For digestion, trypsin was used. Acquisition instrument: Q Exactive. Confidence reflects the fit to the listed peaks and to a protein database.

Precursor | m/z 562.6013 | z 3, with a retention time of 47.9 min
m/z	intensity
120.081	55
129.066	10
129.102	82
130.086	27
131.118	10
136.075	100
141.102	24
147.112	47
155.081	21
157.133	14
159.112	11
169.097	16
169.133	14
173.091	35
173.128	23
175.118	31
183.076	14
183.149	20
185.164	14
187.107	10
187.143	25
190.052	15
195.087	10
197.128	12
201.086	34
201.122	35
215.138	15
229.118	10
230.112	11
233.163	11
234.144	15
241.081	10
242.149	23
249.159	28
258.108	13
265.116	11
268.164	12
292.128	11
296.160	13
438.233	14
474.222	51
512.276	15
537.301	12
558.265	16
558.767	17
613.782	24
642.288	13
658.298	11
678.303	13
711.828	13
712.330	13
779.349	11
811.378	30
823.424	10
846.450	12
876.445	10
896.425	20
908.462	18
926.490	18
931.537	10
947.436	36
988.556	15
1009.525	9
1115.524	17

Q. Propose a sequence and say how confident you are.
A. EALQEPAPAHC[+57.0215]FTSK
Certainty: 99%

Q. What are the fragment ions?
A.
120.081,Imm-F
129.102,y1-H2O
130.086,y1-NH3
147.112,y1
173.091,a2
183.076,b2-H2O
201.086,b2
234.144,y2
296.160,b3-H2O
474.222,y8^2
558.265,y10^2
558.767,y10^2 isotope
613.782,y11-H2O^2
642.288,y5
678.303,y12-NH3^2
779.349,y6
947.436,y8
1115.524,y10

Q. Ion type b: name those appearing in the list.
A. b2.

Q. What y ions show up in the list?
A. y1, y2, y5, y6, y8 and y10.

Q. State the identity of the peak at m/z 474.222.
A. The peak at m/z 474.222 belongs to y8^2, i.e. the last 8 residues (PAHCFTSK), charge 2+.